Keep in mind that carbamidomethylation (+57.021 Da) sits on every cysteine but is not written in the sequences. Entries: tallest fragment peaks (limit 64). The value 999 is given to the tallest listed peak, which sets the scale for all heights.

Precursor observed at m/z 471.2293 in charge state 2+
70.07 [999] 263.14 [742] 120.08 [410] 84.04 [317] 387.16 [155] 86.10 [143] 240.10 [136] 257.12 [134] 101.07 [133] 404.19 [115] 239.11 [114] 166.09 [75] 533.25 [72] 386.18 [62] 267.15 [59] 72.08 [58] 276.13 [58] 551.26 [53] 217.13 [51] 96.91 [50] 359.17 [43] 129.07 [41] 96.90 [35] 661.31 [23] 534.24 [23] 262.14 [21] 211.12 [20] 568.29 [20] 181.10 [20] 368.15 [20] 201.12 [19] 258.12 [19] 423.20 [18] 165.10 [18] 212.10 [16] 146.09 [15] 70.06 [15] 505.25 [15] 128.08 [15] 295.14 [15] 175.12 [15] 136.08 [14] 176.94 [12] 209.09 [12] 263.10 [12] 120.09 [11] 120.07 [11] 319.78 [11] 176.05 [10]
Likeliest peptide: QQFFQPF, near certain, 98%
Elemental formula: C47H60N10O11
Monoisotopic mass: 940.4443 Da
Error: -0.3 ppm
Bond coverage: 5 of 6
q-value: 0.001
Observed mass: 940.444 Da
Ion assignments: 70.07 = Imm-P | 263.14 = y2 | 120.08 = Imm-F | 84.04 = Imm-Q-NH3 | 387.16 = b3-NH3 | 240.10 = b2-NH3 | 257.12 = b2 | 101.07 = a1 | 404.19 = b3 | 239.11 = b2-H2O | 166.09 = y1 | 533.25 = b4-H2O | 386.18 = b3-H2O | 267.15 = internal FF-CO | 276.13 = internal QF | 551.26 = b4 | 661.31 = b5-H2O | 534.24 = b4-NH3 | 423.20 = internal QFF | 295.14 = internal FF

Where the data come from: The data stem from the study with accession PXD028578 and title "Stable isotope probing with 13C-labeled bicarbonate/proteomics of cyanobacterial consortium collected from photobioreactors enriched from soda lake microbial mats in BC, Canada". The material is from Phormidium sp. OSCR. Cell pellets lysed in SDT buffer with bead beating and heating; FASP tryptic digestion; nanoLC on 50 cm PepMap C18 column, 260 min gradient, Q Exactive Plus Orbitrap; 13C/12C of peptides by Calis-p. Conditions of this sample: material: cell pellet; treatment: 13C-bicarbonate (2% 13C); setting: stirred photobioreactor, 16:8 h light:dark. The digest was prepared with trypsin. Acquired with HCD fragmentation.